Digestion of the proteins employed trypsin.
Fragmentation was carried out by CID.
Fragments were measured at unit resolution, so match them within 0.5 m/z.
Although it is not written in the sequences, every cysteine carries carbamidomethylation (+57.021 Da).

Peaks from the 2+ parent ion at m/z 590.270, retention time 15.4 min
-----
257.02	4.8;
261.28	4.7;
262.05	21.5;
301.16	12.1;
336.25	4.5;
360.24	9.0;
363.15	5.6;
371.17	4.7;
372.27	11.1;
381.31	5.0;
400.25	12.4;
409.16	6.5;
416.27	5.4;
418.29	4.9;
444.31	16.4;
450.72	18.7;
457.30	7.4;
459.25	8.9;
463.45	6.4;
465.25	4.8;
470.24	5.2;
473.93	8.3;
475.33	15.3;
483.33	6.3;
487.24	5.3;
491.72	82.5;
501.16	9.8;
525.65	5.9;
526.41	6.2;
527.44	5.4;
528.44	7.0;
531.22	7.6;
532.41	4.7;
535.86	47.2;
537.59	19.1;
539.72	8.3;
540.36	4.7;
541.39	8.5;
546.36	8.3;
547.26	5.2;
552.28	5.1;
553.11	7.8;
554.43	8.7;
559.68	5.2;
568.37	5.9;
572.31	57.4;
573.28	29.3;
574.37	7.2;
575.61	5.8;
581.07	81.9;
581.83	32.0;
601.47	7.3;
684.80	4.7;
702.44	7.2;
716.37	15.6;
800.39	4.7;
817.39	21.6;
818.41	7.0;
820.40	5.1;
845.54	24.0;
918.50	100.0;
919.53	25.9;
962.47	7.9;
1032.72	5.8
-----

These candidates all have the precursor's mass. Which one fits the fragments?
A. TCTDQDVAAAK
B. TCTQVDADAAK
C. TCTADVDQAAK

TCTDQDVAAAK, listed as A. A count of matched b and y ions gives 12 for A, 9 for B and 9 for C.

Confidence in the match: almost certain
Fragment matches: 262.05 b2, 360.24 y4, 363.15 b3, 400.25 y8-H2O(2+), 409.16 y8(2+), 450.72 y9-H2O(2+), 459.25 y5, 539.72 y10(2+), 581.07 prec-H2O(2+), 702.44 y7, 800.39 y8-NH3, 817.39 y8, 818.41 y8 M+1, 820.40 b7, 918.50 y9, 919.53 y9 M+1, 962.47 b9